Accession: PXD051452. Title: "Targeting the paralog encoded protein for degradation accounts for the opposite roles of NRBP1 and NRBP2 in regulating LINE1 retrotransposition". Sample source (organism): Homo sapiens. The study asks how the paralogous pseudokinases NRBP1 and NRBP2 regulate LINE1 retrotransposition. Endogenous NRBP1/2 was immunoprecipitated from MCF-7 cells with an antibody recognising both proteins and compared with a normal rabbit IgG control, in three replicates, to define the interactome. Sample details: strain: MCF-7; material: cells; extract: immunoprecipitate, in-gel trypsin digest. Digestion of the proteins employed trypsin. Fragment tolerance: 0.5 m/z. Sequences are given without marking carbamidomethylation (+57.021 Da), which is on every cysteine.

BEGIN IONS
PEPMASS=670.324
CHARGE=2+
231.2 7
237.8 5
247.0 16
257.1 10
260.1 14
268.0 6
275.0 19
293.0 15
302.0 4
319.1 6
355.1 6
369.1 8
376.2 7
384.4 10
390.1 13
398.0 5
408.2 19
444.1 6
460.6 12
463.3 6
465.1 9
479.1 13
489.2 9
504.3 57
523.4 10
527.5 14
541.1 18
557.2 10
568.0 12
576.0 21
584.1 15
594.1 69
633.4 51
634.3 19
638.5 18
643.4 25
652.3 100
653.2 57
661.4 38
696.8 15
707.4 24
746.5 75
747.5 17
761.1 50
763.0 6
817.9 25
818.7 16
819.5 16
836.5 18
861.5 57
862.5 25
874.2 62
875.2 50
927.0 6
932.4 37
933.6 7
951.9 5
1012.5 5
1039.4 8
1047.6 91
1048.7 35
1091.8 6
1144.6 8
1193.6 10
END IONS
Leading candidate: [Acetyl]-YSDADIEPFLK
P(correct): 80%
Close rivals: something unlisted, probability 20%
Precursor neutral mass: 1338.633 Da
Interpreted peaks: 1047.6 (y(9)+) | 746.5 (y(6)+) | 594.1 (b(5)+) | 861.5 (y(7)+) | 504.3 (y(4)+) | 633.4 (y(5)+) | 661.4 (p-H2O++) | 932.4 (y(8)+) | 1048.7 (y(9)+ isotope) | 862.5 (y(7)+ isotope) | 707.4 (b(6)+) | 275.0 (b(2)-H2O+) | 634.3 (y(5)+ isotope) | 408.2 (b(3)+) | 747.5 (y(6)+ isotope) | 293.0 (b(2)+) | 260.1 (y(2)+) | 390.1 (b(3)-H2O+) | 479.1 (b(4)+) | 568.0 (y(10)++) | 1193.6 (b(10)+) | 933.6 (y(8)+ isotope)